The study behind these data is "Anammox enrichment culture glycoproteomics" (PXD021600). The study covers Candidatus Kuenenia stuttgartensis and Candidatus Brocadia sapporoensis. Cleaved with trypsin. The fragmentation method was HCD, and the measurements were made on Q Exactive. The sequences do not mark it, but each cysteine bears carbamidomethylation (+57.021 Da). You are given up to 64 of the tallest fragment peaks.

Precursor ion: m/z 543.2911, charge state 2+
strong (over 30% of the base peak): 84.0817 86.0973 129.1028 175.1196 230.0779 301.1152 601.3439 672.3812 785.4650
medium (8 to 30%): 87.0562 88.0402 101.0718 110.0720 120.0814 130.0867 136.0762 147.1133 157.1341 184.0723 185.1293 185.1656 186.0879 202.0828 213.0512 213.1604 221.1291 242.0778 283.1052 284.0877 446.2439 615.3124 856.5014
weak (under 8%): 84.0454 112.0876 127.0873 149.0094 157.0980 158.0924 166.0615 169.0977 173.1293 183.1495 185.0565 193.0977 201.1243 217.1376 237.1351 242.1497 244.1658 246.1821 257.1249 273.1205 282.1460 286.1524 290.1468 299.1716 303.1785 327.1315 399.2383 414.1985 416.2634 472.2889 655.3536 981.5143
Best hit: NDALAGQLQR (prob. 99%)
PTMs: none
Molecular formula: C44H76N16O16
Theoretical neutral mass: 1084.5625 Da
Error: +4.7 ppm
Explained intensity: 65%
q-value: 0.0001
Annotation: 84.0454 (imm Q-NH3), 86.0973 (imm L/I), 87.0562 (a1), 88.0402 (imm D), 101.0718 (imm Q), 112.0876 (imm R-NH3), 157.1341 (int(AL-CO)), 158.0924 (y1-NH3), 175.1196 (y1), 185.1293 (int(AL)), 186.0879 (int(GQ)), 202.0828 (a2), 213.0512 (b2-NH3), 230.0779 (b2), 242.1497 (int(QL)), 257.1249 (int(AGQ)), 273.1205 (a3), 283.1052 (b3-H2O), 284.0877 (b3-NH3), 286.1524 (y2-NH3), 299.1716 (int(GQL)), 301.1152 (b3), 303.1785 (y2), 399.2383 (y3-NH3), 414.1985 (b4), 416.2634 (y3), 601.3439 (y5), 655.3536 (y6-NH3), 672.3812 (y6), 785.4650 (y7), 856.5014 (y8)